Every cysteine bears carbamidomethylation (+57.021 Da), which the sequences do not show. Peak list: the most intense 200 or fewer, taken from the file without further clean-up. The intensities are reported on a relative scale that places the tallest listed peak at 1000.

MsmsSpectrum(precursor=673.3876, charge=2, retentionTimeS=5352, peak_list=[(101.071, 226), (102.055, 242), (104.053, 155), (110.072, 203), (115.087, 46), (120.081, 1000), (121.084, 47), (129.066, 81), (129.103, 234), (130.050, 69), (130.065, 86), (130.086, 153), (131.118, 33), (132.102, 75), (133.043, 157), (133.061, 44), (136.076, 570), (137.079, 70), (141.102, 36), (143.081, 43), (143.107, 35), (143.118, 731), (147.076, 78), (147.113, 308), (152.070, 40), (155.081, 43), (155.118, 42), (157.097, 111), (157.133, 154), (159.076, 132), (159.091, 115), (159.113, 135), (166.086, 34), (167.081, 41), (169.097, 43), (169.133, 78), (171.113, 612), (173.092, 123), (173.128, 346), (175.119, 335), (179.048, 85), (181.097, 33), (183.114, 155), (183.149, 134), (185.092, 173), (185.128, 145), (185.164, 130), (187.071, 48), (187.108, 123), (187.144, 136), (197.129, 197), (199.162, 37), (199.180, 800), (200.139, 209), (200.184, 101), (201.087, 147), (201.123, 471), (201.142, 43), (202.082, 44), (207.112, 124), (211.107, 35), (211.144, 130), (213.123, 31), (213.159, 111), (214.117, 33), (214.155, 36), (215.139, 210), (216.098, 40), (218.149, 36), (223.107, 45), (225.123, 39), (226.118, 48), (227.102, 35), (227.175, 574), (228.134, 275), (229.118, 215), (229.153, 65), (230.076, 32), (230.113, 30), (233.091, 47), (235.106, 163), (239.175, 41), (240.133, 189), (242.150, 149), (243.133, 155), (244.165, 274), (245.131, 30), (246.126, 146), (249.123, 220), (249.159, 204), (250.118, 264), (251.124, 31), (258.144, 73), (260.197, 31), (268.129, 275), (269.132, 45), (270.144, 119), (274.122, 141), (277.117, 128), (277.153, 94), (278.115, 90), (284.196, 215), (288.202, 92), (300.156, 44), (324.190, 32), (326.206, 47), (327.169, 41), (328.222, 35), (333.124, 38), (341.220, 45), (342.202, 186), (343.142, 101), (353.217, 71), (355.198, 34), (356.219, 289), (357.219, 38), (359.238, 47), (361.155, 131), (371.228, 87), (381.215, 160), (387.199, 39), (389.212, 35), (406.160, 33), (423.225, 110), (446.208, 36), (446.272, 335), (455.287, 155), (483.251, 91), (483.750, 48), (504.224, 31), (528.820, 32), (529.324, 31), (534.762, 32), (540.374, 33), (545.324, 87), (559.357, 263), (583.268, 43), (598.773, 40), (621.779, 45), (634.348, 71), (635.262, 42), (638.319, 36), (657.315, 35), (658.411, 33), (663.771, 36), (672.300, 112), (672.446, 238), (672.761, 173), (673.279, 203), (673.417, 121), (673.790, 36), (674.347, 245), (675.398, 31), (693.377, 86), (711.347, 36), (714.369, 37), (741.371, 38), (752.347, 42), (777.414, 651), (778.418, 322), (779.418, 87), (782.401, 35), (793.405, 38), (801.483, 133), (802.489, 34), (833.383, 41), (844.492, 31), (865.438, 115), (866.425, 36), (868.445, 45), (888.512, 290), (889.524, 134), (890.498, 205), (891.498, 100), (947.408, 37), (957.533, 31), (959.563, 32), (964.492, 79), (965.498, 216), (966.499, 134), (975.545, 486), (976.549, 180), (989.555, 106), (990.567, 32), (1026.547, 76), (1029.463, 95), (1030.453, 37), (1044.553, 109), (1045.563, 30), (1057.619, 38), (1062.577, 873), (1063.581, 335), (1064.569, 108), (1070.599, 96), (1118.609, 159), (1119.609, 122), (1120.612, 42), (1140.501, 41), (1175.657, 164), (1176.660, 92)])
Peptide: GILSSSELISALR - 99%
Mods: none; Chemical formula: C58H104N16O20; Error: -0.5 ppm; Explained intensity: 23%; Bond coverage: 10 of 12; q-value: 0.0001; Protein: Uncharacterized protein (GL50803_0013354, A8BHR4); Organism: Giardia intestinalis; Neutral mass: 1344.761 Da; Order not shown by the fragments: G1-I2, E7-L8
Peak labels: y10 = 1062.577; a2 = 143.118; b2 = 171.113; y9 = 975.545; y4 = 446.272; y1 = 175.119; y10 isotope = 1063.581; y8 = 888.512; internal ELI = 356.219; y5 = 559.357; Imm-E = 102.055; b3 = 284.196; y9 isotope = 976.549; y11 = 1175.657; y7 = 801.483; y11 isotope = 1176.660; y2 = 288.202; b4 = 371.228; b4-H2O = 353.217; y3 = 359.238; internal ELI isotope = 357.219; y7 isotope = 802.489; y9-H2O = 957.533

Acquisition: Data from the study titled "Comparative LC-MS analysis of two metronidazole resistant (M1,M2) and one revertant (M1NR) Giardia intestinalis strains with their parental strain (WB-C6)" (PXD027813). Source organism: Giardia lamblia ATCC 50803. Conditions of this sample: material: trophozoite cells; medium: TYI-S-33; strain: WB-C6; genotype: parental, metronidazole sensitive. The enzyme used for digestion was trypsin. Recorded with HCD fragmentation (instrument: Q Exactive Plus).